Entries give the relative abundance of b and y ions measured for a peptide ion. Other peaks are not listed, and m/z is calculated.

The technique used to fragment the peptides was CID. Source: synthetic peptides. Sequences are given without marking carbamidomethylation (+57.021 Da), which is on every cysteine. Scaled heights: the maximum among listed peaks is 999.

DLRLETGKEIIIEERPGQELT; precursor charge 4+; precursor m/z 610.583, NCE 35
457.26; 10 [b8 2+] | 498.30; 10 [b4] | 521.78; 30 [b9 2+] | 529.76; 40 [y9 2+]
547.27; 10 [y5] | 571.31; 20 [y15 3+] | 578.32; 150 [b10 2+] | 586.30; 20 [y10 2+]
599.34; 470 [b15 3+] | 627.35; 40 [b5] | 634.86; 30 [b11 2+] | 644.33; 40 [y6]
691.41; 20 [b12 2+] | 693.38; 80 [b18 3+] | 699.39; 20 [y12 2+] | 728.39; 10 [b6]
736.39; 689 [b19 3+] | 755.93; 40 [b13 2+] | 774.09; 999 [b20 3+] | 785.42; 20 [b7]
856.46; 20 [y15 2+]

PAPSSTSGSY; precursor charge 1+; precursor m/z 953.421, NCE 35
353.18; 20 [b4] | 440.21; 10 [b5] | 514.21; 10 [y5] | 541.26; 20 [b6]
601.25; 30 [y6] | 628.29; 20 [b7] | 685.32; 20 [b8] | 772.35; 70 [b9]
785.33; 999 [y8] | 856.37; 50 [y9]

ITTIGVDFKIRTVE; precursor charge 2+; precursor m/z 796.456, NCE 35
316.19; 40 [b3] | 348.18; 20 [y3] | 429.27; 30 [b4] | 446.77; 40 [y7 2+]
486.29; 80 [b5] | 488.28; 20 [b9 2+] | 504.28; 400 [y4] | 544.82; 30 [b10 2+]
553.81; 30 [y9 2+] | 582.32; 160 [y10 2+] | 585.36; 80 [b6] | 617.36; 400 [y5]
622.87; 210 [b11 2+] | 638.87; 370 [y11 2+] | 673.40; 190 [b12 2+] | 689.39; 819 [y12 2+]
700.39; 210 [b7] | 722.93; 619 [b13 2+] | 739.91; 370 [y13 2+] | 745.46; 340 [y6]
847.46; 60 [b8] | 892.53; 779 [y7] | 975.55; 80 [b9] | 1007.55; 809 [y8]
1088.64; 270 [b10] | 1106.62; 290 [y9] | 1163.64; 999 [y10] | 1244.74; 50 [b11]
1276.73; 130 [y11] | 1345.78; 10 [b12] | 1377.77; 120 [y12] | 1444.85; 10 [b13]

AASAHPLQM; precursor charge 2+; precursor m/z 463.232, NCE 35
143.08; 70 [b2] | 150.06; 330 [y1] | 230.11; 20 [b3] | 278.12; 90 [y2]
324.68; 20 [b7 2+] | 388.71; 839 [b8 2+] | 392.19; 130 [y7 2+] | 427.71; 40 [y8 2+]
438.21; 210 [b5] | 488.25; 220 [y4] | 625.31; 50 [y5] | 648.35; 240 [b7]
696.35; 30 [y6] | 776.40; 999 [b8] | 783.38; 340 [y7]

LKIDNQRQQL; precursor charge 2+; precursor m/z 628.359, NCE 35
242.19; 160 [b2] | 260.16; 20 [y2] | 292.67; 10 [b5 2+] | 336.69; 60 [y5 2+]
355.27; 130 [b3] | 356.70; 20 [b6 2+] | 388.22; 30 [y3] | 393.71; 10 [y6 2+]
434.75; 10 [b7 2+] | 451.23; 20 [y7 2+] | 470.30; 250 [b4] | 498.78; 120 [b8 2+]
507.77; 130 [y8 2+] | 544.32; 170 [y4] | 562.81; 549 [b9 2+] | 571.82; 999 [y9 2+]
584.34; 160 [b5] | 672.38; 100 [y5] | 712.40; 50 [b6] | 786.42; 519 [y6]
868.50; 569 [b7] | 901.45; 500 [y7] | 996.56; 100 [b8] | 1014.53; 989 [y8]
1124.62; 20 [b9]

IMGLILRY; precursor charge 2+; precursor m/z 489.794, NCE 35
182.08; 140 [y1] | 245.13; 240 [b2] | 302.15; 90 [b3] | 338.18; 160 [y2]
339.22; 30 [y5 2+] | 399.26; 340 [b7 2+] | 415.24; 260 [b4] | 433.25; 40 [y7 2+]
451.27; 490 [y3] | 528.32; 300 [b5] | 564.35; 490 [y4] | 641.41; 100 [b6]
677.43; 50 [y5] | 734.46; 999 [y6] | 797.51; 360 [b7] | 865.50; 50 [y7]

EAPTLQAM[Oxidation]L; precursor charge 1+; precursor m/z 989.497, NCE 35
350.17; 10 [y3] | 478.23; 120 [y4] | 512.27; 20 [b5] | 591.32; 90 [y5]
640.33; 110 [b6] | 711.37; 140 [b7] | 789.42; 999 [y7] | 858.40; 220 [b8]
860.45; 30 [y8]

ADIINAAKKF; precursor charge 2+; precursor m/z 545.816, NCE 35
166.09; 30 [y1] | 187.07; 30 [b2] | 294.18; 150 [y2] | 300.16; 330 [b3]
339.70; 40 [y6 2+] | 396.24; 100 [y7 2+] | 399.23; 180 [b8 2+] | 413.24; 80 [b4]
422.28; 100 [y3] | 452.78; 999 [y8 2+] | 463.28; 60 [b9 2+] | 493.31; 120 [y4]
510.30; 180 [y9 2+] | 527.28; 300 [b5] | 564.35; 130 [y5] | 598.32; 90 [b6]
669.36; 130 [b7] | 678.39; 519 [y6] | 791.48; 300 [y7] | 797.45; 40 [b8]
904.56; 50 [y8] | 925.55; 100 [b9]

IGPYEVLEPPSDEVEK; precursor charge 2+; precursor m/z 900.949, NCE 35
375.22; 30 [y3] | 431.23; 40 [b4] | 504.27; 130 [y4] | 515.24; 40 [y9 2+]
560.27; 110 [b5] | 619.29; 50 [y5] | 659.34; 360 [b6] | 685.84; 20 [y12 2+]
706.33; 160 [y6] | 767.37; 10 [y13 2+] | 772.42; 999 [b7] | 803.38; 280 [y7]
815.90; 230 [y14 2+] | 844.41; 40 [y15 2+] | 998.52; 40 [b9] | 1029.47; 749 [y9]
1142.56; 759 [y10] | 1241.63; 310 [y11] | 1297.63; 20 [b12] | 1370.67; 90 [y12]
1426.67; 20 [b13] | 1525.74; 30 [b14] | 1654.78; 30 [b15]

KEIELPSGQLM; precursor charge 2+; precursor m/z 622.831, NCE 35
258.14; 10 [b2] | 263.14; 60 [y2] | 371.23; 60 [b3] | 391.20; 10 [y3]
448.22; 30 [y4] | 491.76; 40 [b9 2+] | 500.27; 140 [b4] | 535.25; 70 [y5]
548.31; 470 [b10 2+] | 613.36; 999 [b5] | 632.31; 719 [y6] | 710.41; 20 [b6]
745.39; 160 [y7] | 797.44; 40 [b7] | 854.46; 10 [b8] | 874.43; 50 [y8]
982.52; 160 [b9] | 987.52; 20 [y9] | 1095.60; 80 [b10]

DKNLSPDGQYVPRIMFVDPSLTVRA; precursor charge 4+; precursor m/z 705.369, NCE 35
244.13; 20 [b2] | 280.18; 20 [y5 2+] | 328.17; 10 [b6 2+] | 345.22; 60 [y3]
358.17; 10 [b3] | 372.22; 480 [y7 2+] | 385.69; 20 [b7 2+] | 414.20; 10 [b8 2+]
429.74; 120 [y8 2+] | 446.27; 240 [y4] | 471.26; 40 [b4] | 478.23; 30 [b9 2+]
479.27; 20 [y9 2+] | 490.92; 10 [b13 3+] | 502.28; 20 [y13 3+] | 528.61; 20 [b14 3+]
552.81; 30 [y10 2+] | 558.29; 80 [b5] | 559.36; 190 [y5] | 567.66; 30 [y15 3+]
572.29; 40 [b15 3+] | 609.29; 190 [b11 2+] | 618.33; 30 [y11 2+] | 621.31; 30 [b16 3+]
622.01; 70 [y16 3+] | 646.39; 160 [y6] | 654.34; 90 [b17 3+] | 655.34; 50 [b6]
657.82; 100 [b12 2+] | 664.70; 30 [y17 3+] | 674.87; 50 [y12 2+] | 683.70; 140 [y18 3+]
692.68; 70 [b18 3+] | 722.05; 20 [y19 3+] | 725.03; 270 [b19 3+] | 735.87; 30 [b13 2+]
743.44; 330 [y7] | 752.92; 20 [y13 2+] | 754.40; 270 [y20 3+] | 770.37; 40 [b7]
783.41; 90 [y21 3+] | 791.74; 40 [b21 3+] | 792.41; 210 [b14 2+] | 801.45; 220 [y14 2+]
821.10; 20 [y22 3+] | 825.42; 170 [b22 3+] | 827.39; 70 [b8] | 850.98; 100 [y15 2+]
857.93; 100 [b15 2+] | 858.47; 290 [y8] | 859.12; 290 [y23 3+] | 901.81; 60 [y24 3+]
910.47; 90 [b24 3+] | 931.47; 430 [b16 2+] | 932.51; 270 [y16 2+] | 955.45; 30 [b9]
957.54; 90 [y9] | 981.00; 480 [b17 2+] | 1038.51; 999 [b18 2+] | 1104.60; 10 [y10]
1118.51; 20 [b10] | 1130.56; 70 [b20 2+] | 1217.58; 10 [b11]

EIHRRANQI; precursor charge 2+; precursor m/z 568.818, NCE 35
243.13; 58 [b2] | 301.17; 29 [y5 2+] | 346.70; 43 [b5 2+] | 374.20; 58 [y3]
380.19; 145 [b3] | 382.22; 130 [b6 2+] | 439.24; 376 [b7 2+] | 447.75; 391 [y7 2+]
503.27; 449 [b8 2+] | 504.30; 999 [y8 2+] | 536.29; 116 [b4] | 601.34; 101 [y5]
757.44; 29 [y6] | 877.48; 101 [b7]

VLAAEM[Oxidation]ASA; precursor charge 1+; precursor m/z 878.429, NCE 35
355.23; 10 [b4] | 395.16; 70 [y4] | 484.28; 50 [b5] | 524.20; 70 [y5]
595.24; 130 [y6] | 631.31; 340 [b6] | 666.28; 280 [y7] | 702.35; 999 [b7]
779.36; 20 [y8] | 789.38; 729 [b8]

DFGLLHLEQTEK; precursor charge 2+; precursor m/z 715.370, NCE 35
263.10; 90 [b2] | 276.16; 20 [y2] | 320.12; 250 [b3] | 377.20; 50 [y3]
398.72; 10 [b7 2+] | 433.21; 160 [b4] | 442.73; 90 [y7 2+] | 499.27; 90 [y8 2+]
505.26; 100 [y4] | 546.29; 110 [b5] | 555.81; 80 [y9 2+] | 577.80; 20 [b10 2+]
584.32; 400 [y10 2+] | 634.30; 200 [y5] | 657.86; 999 [y11 2+] | 683.35; 170 [b6]
747.39; 340 [y6] | 796.44; 150 [b7] | 884.45; 829 [y7] | 925.48; 160 [b8]
997.53; 470 [y8] | 1053.54; 90 [b9] | 1110.62; 30 [y9] | 1154.58; 40 [b10]
1167.64; 70 [y10] | 1283.63; 130 [b11]